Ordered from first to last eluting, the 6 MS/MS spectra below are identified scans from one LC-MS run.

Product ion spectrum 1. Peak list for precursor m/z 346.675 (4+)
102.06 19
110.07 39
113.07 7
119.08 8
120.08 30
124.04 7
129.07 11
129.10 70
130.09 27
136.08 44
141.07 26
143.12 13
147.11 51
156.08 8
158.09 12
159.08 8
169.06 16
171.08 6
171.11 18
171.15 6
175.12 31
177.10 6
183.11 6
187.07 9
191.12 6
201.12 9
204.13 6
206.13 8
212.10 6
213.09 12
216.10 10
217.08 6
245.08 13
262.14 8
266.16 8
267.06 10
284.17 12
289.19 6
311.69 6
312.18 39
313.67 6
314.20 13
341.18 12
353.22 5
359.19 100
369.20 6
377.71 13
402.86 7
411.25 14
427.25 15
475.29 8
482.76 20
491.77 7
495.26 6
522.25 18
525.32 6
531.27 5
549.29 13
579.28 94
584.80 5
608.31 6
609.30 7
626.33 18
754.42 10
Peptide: TNADEVKDNLHK
Estimated confidence: good, 90%
Next best: none found
Calculated mass: 1382.6790 Da
Cleavages seen: 8 of 11
Species: Marchantia polymorpha
Peak identities:
- 129.10: y1-H2O
- 147.11: y1
- 110.07: H immonium
- 130.09: y1-NH3
- 482.76: y8-H2O²⁺
- 102.06: E immonium
- 626.33: y5
- 427.25: y7²⁺
- 377.71: y6²⁺
- 549.29: y9²⁺
- 284.17: y2
- 754.42: y6
- 216.10: b2
- 266.16: y2-H2O
- 491.77: y8²⁺
- 609.30: y5-NH3
- 608.31: y5-H2O
- 313.67: y5²⁺
- 369.20: y6-NH3²⁺
- 584.80: y10²⁺

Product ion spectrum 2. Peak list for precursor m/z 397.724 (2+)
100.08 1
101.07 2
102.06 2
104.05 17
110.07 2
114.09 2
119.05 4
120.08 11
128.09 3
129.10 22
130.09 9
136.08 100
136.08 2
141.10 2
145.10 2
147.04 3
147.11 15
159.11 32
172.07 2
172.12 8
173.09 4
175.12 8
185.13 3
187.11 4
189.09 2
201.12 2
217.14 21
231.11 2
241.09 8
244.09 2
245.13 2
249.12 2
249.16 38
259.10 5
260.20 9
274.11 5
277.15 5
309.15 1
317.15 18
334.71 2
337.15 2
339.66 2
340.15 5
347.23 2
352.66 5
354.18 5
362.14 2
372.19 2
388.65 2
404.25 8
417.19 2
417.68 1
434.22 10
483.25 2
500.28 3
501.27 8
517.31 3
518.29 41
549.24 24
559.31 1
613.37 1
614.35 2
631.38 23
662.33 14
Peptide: YLNGSLK
Estimated confidence: firm, 99%
Next best: none found
Calculated mass: 793.4334 Da
Cleavages seen: 6 of 6
Peak identities:
- 136.08: Y immonium
- 518.29: y5
- 249.16: a2
- 631.38: y6
- 129.10: y1-H2O
- 147.11: y1
- 260.20: y2
- 130.09: y1-NH3
- 241.09: NGS-H2O internal
- 501.27: y5-NH3
- 404.25: y4
- 277.15: b2
- 259.10: NGS internal
- 500.28: y5-H2O
- 347.23: y3
- 614.35: y6-NH3
- 201.12: SL internal
- 172.07: NG internal
- 372.19: LNGS internal
- 613.37: y6-H2O

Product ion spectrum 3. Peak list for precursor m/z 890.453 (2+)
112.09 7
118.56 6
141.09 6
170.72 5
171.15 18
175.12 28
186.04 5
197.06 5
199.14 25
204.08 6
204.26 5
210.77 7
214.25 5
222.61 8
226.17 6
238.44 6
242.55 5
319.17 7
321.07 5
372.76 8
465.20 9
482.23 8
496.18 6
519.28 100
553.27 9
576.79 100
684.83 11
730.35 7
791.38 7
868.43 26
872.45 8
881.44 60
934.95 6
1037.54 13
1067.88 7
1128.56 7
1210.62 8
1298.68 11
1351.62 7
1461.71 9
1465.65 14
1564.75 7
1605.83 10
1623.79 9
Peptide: VVVNTDDRTQVAYGSR
Estimated confidence: firm, 99%
Next best: none found
Calculated mass: 1778.8911 Da
Cleavages seen: 10 of 15
Species: Marchantia polymorpha
Peak identities:
- 576.79: y10²⁺
- 519.28: y9²⁺
- 881.44: y8
- 175.12: y1
- 199.14: b2
- 171.15: a2
- 1465.65: y13-NH3
- 1037.54: y9
- 684.83: y12²⁺
- 465.20: y4-NH3
- 553.27: y5
- 482.23: y4
- 1351.62: y12-NH3
- 1564.75: y14-NH3
- 112.09: R-NH3 immonium
- 319.17: y3
- 791.38: y14²⁺
- 1128.56: b10

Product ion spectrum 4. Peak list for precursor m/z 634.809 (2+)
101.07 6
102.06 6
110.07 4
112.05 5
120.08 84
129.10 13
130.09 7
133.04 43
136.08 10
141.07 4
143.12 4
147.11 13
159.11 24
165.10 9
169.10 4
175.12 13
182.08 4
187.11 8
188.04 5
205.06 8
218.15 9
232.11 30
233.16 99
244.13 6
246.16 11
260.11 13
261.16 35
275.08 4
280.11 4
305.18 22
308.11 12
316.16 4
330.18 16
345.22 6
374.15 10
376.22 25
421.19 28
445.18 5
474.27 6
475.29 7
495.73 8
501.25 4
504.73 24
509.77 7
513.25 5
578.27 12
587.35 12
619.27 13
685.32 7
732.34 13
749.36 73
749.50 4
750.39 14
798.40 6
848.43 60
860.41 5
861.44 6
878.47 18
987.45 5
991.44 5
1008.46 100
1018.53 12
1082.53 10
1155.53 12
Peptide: LFC(cam)VNC(cam)VASAK
Estimated confidence: firm, 99%
Next best: none found
Calculated mass: 1267.6053 Da
Cleavages seen: 9 of 10
Peak identities:
- 1008.46: y9
- 233.16: a2
- 120.08: F immonium
- 749.36: y7
- 848.43: y8
- 133.04: C(cam) immonium
- 261.16: b2
- 232.11: C(cam)V-CO internal
- 421.19: b3
- 376.22: y4
- 504.73: y9²⁺
- 305.18: y3
- 260.11: C(cam)V internal
- 147.11: y1
- 129.10: y1-H2O
- 578.27: y10²⁺
- 1155.53: y10
- 308.11: FC(cam) internal
- 374.15: C(cam)VN internal
- 218.15: y2
- 495.73: y9-H2O²⁺
- 475.29: y5
- 130.09: y1-NH3
- 991.44: y9-NH3
- 445.18: NC(cam)VA internal
- 280.11: FC(cam)-CO internal
- 275.08: NC(cam) internal

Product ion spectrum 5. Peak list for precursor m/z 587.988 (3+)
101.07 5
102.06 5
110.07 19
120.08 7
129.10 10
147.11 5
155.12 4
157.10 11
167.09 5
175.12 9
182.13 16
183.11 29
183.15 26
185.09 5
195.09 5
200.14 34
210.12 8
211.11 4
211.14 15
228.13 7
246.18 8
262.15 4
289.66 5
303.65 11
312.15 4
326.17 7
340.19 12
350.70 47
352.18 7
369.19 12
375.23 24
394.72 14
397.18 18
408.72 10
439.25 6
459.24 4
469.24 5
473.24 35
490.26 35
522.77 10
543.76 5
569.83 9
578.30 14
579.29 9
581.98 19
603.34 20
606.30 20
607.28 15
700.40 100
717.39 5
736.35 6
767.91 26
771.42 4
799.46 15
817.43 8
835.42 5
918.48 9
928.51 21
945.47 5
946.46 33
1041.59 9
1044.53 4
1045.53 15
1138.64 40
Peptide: QVTTGHPLEVPIDISR
Estimated confidence: firm, 99%
Next best: none found
Calculated mass: 1760.9421 Da
Cleavages seen: 12 of 15
Species: Marchantia polymorpha
Peak identities:
- 700.40: y6
- 350.70: y6²⁺
- 1138.64: y10
- 490.26: y4
- 200.14: a2
- 946.46: b9-NH3
- 183.15: PL-CO internal
- 767.91: y14²⁺
- 375.23: y3
- 928.51: y8
- 603.34: y5
- 606.30: b6-H2O
- 110.07: H immonium
- 581.98: precursor-H2O³⁺
- 397.18: TTGH internal
- 607.28: b6-NH3
- 1045.53: b10-NH3
- 211.14: PL internal
- 799.46: y7
- 340.19: PLE internal
- 303.65: b6-H2O²⁺
- 408.72: b8-H2O²⁺
- 522.77: b10-H2O²⁺
- 569.83: y10²⁺
- 175.12: y1
- 1041.59: y9
- 210.12: b2-H2O
- 352.18: b7-H2O²⁺
- 326.17: EVP internal
- 228.13: b2
- 439.25: PLEV internal
- 167.09: GH-CO internal
- 101.07: a1
- 102.06: E immonium
- 945.47: b9-H2O
- 469.24: b5-H2O
- 717.39: y13²⁺
- 195.09: GH internal
- 211.11: b2-NH3
- 262.15: y2
- 312.15: b3-NH3

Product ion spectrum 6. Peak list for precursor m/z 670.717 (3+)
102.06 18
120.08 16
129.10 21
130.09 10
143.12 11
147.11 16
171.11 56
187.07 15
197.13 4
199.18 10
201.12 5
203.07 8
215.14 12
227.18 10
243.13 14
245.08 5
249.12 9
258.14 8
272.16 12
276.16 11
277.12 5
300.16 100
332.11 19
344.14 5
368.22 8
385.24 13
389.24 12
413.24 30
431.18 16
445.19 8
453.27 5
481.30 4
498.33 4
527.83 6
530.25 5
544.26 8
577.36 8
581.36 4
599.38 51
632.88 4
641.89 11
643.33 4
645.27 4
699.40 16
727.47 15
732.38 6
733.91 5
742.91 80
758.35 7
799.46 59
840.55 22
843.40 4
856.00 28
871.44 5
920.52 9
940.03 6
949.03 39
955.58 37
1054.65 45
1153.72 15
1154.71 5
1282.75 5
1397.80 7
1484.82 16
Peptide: IGELLSDEVVDLKPILEK
Estimated confidence: firm, 99%
Next best: none found
Calculated mass: 2009.1296 Da
Cleavages seen: 16 of 17
Species: Marchantia polymorpha
Peak identities:
- 300.16: b3
- 742.91: y13²⁺
- 799.46: y14²⁺
- 171.11: b2
- 599.38: y5
- 1054.65: y9
- 949.03: y17²⁺
- 955.58: y8
- 413.24: b4
- 856.00: y15²⁺
- 840.55: y7
- 129.10: y1-H2O
- 332.11: SDE internal
- 102.06: E immonium
- 699.40: y12²⁺
- 147.11: y1
- 431.18: SDEV internal
- 1484.82: y13
- 187.07: GE internal
- 727.47: y6
- 1153.72: y10
- 243.13: EL internal
- 385.24: a4
- 389.24: y3
- 272.16: a3
- 215.14: EL-CO internal
- 641.89: y11²⁺
- 143.12: a2
- 276.16: y2
- 227.18: LL internal
- 199.18: LL-CO internal
- 130.09: y1-NH3
- 920.52: y16²⁺
- 577.36: y10²⁺
- 445.19: LSDE internal
- 258.14: y2-H2O
- 203.07: SD internal
- 1397.80: y12
- 527.83: y9²⁺
- 940.03: y17-H2O²⁺
- 1282.75: y11
- 245.08: DE internal
- 453.27: PILE internal
- 733.91: y13-H2O²⁺
- 201.12: LS internal
- 344.14: DEV internal
- 581.36: y5-H2O
- 632.88: y11-H2O²⁺

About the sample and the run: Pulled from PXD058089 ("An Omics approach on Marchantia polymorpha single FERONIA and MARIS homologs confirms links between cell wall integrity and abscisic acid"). organism=Marchantia polymorpha. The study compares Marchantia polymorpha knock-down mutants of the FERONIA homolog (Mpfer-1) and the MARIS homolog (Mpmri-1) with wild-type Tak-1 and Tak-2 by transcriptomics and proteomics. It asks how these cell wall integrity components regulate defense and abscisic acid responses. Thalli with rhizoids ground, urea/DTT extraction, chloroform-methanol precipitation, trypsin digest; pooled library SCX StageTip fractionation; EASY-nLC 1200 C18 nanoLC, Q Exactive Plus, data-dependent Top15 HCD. Conditions of this sample: run type: fraction series; material: thallus with rhizoids; pooled conditions: Tak-1, Tak-2, Mpfer-1, Mpmri-1; extract: strong cation exchange fractionation; fraction: SCX fraction 7. The sample was digested using trypsin. Recorded with HCD fragmentation (instrument: Q Exactive Plus).